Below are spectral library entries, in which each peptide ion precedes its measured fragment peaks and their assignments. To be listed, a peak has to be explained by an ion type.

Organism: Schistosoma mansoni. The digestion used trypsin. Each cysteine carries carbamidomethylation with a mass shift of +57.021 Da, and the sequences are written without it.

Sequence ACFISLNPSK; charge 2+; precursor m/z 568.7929
84.081: 227 "Imm-K-NH3"
86.097: 999 "Imm-L/I"
87.056: 38 "Imm-N"
120.081: 565 "Imm-F"
129.102: 263 "y_1-H2O"
130.086: 233 "y_1-NH3"
133.043: 38 "Imm-C(cam)"
147.113: 153 "y_1"
157.097: 64 "internal PS-CO"
173.128: 56 "internal IS-CO"
185.092: 116 "internal PS"
201.123: 79 "internal IS"
204.080: 93 "a_2"
232.074: 223 "b_2"
233.164: 74 "internal FI-CO"
234.144: 73 "y_2"
261.159: 34 "internal FI"
313.187: 75 "y_3-H2O"
315.167: 41 "internal SLN"
331.197: 325 "y_3"
379.144: 39 "b_3"
428.207: 37 "y_4-NH3"
445.242: 68 "y_4"
645.357: 131 "y_6"
758.441: 71 "y_7"
905.512: 53 "y_8"
Probability correct: 99%

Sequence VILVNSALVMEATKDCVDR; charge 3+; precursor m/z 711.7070
159.076: 36 "internal SA"
175.119: 166 "y_1"
185.129: 20 "internal AL"
185.165: 900 "a_2"
199.181: 67 "internal IL-CO"
202.082: 90 "internal NS"
213.160: 599 "b_2"
214.119: 61 "internal VN"
227.176: 48 "internal IL"
272.161: 71 "internal SAL"
273.119: 186 "y_2-NH3"
284.197: 21 "internal ALV"
326.244: 144 "b_3"
327.204: 53 "internal LVN"
371.229: 45 "internal SALV"
372.189: 35 "y_3-NH3"
386.203: 164 "internal NSAL"
549.244: 199 "y_4"
664.270: 98 "y_5"
792.368: 97 "y_6"
893.413: 215 "y_7"
964.451: 277 "y_8"
1093.494: 412 "y_9"
1224.531: 999 "y_10"
1323.604: 662 "y_11"
1436.686: 305 "y_12"
1507.718: 104 "y_13"
1807.865: 61 "y_16"
Probability correct: 99%

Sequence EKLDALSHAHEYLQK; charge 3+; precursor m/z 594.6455
129.102: 999 "y_1-H2O"
130.086: 153 "y_1-NH3"
136.076: 106 "Imm-Y"
147.113: 179 "y_1"
240.134: 411 "b_2-H2O"
257.161: 85 "y_2-H2O"
258.145: 142 "b_2"
275.172: 44 "y_2"
300.155: 75 "internal LDA"
353.219: 77 "b_3-H2O"
371.230: 77 "b_3"
388.256: 69 "y_3"
534.297: 28 "y_4-NH3"
551.320: 94 "y_4"
680.364: 70 "y_5"
762.898: 33 "y_13++"
817.420: 163 "y_6"
888.457: 200 "y_7"
1025.513: 83 "y_8"
1112.543: 109 "y_9"
1214.594: 38 "b_11-NH3"
Probability correct: 99%